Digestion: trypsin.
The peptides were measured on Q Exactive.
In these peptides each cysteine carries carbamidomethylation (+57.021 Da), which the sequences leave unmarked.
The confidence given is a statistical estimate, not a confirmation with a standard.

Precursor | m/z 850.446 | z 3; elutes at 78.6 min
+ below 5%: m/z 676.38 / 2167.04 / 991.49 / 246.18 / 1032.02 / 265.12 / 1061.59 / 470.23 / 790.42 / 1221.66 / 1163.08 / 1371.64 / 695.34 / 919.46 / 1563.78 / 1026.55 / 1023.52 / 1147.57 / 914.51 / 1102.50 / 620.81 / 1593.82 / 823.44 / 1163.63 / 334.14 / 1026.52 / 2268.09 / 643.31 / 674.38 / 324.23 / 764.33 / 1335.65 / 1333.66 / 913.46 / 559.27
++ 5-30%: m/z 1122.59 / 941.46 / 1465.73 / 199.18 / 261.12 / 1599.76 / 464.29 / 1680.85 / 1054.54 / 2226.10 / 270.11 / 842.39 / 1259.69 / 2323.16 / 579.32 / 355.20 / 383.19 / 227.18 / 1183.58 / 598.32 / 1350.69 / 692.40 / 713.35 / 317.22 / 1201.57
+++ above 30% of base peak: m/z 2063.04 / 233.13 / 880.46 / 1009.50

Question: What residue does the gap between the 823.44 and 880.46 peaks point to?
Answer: With a residue mass of 57.02, glycine (G) matches the gap of 57.02.

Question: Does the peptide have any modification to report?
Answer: No reportable modification.

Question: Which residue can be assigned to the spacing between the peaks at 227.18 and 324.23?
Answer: That is a gap of 97.05, so it matches proline (P) (residue mass 97.05).

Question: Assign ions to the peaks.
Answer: {"y2 +VK": 246.18, "y3 +A": 317.22, "y4 +F": 464.29, "y5 +D": 579.32, "y6 +I": 692.40, "y7 +M": 823.44, "y8 +G": 880.46, "y9 +E": 1009.50, "y10 +I": 1122.59, "y11 +V": 1221.66, "y12 +E": 1350.69, "y13 +D": 1465.73, "y14 +K": 1593.82, "y15 +S": 1680.85, "y19": 2063.04, "y19++": 1032.02, "y20 +Y": 2226.10, "y21 +P": 2323.16, "b2 +IL": 227.18, "b3 +P": 324.23, "y9-H2O": 991.49, "y12-NH3": 1333.66, "a2": 199.18, "PY-CO internal": 233.13, "PY internal": 261.12, "PGD internal": 270.11, "DFA internal": 334.14, "PGDI internal": 383.19, "PGDIS internal": 470.23, "PGDISK internal": 598.32, "PYPGDI internal": 643.31}

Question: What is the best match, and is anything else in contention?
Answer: ILPYPGDISKDEVIEGMIDFAVK (0.99)

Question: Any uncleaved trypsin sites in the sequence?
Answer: Uncut after K10; total 1.

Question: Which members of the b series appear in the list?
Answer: b2 and b3.

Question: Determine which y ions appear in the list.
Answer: y2, y3, y4, y5, y6, y7, y8, y9, y10, y11, y12, y13, y14, y15, y19, y20 and y21.

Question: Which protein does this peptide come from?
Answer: Oxidoreductase, short chain dehydrogenase/reductase family protein (FUT82_04375, A0A0B7GW07, Treponema phagedenis), residues 56 to 78.